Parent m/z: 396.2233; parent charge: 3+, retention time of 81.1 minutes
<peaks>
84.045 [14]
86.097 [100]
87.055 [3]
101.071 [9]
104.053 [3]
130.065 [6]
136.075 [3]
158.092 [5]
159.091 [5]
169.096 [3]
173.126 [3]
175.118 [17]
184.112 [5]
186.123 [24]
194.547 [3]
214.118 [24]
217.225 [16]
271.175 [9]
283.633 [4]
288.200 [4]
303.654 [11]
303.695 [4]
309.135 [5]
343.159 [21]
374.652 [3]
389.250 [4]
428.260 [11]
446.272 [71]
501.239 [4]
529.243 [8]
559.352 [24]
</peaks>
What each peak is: 175.118 (y1 +R), 288.200 (y2 +L), 389.250 (y3 +T), 446.272 (y4 +G), 559.352 (y5 +I), 214.118 (b2 +NV), 343.159 (b3 +E), 529.243 (b4 +W), 158.092 (y1-17), 271.175 (y2-17), 428.260 (y4-18), 87.055 (a1), 186.123 (a2), 84.045 (imm. E-18), 86.097 (imm. L/I), 159.091 (imm. W)
Rank 1: NVEWVIGTLR
Chance of being right: 99%
Modifications: none | Molecular formula: C54H87N15O15 | Calculated mass: 1185.6506 Da | Bonds covered: 8 of 9 | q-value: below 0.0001 | Precursor neutral mass: 1185.648 Da

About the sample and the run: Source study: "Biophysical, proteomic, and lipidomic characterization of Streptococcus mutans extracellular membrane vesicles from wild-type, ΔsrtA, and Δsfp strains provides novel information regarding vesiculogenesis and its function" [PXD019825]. This one is from Streptococcus mutans serotype C. Peptides were produced with trypsin as the protease. These spectra were measured on Q Exactive HF.